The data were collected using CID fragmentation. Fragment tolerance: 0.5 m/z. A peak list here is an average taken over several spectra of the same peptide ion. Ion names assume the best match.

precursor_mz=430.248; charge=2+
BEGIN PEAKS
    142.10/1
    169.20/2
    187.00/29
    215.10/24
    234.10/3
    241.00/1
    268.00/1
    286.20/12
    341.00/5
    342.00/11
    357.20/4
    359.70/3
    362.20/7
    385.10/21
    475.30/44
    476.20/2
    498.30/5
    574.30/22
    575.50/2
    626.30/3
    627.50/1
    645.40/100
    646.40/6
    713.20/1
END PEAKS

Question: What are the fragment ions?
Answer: a2 = 187.00, b2 = 215.10, y2 = 234.10, b3 = 286.20, a4 = 357.20, y3 = 362.20, b4 = 385.10, y4 = 475.30, y4 isotope = 476.20, b5 = 498.30, y5 = 574.30, b6 = 626.30, y6 = 645.40, y6 isotope = 646.40

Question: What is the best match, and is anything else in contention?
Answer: DVAVLQSK, probability 99%

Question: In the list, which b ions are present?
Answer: b2, b3, b4, b5 and b6.

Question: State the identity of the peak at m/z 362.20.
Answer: The peak at m/z 362.20 comes from y3, that is, the last 3 residues (QSK), charge 1+.

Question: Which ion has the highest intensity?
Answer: The ion y6 accounts for m/z 645.40: the last 6 residues (AVLQSK), charge 1+.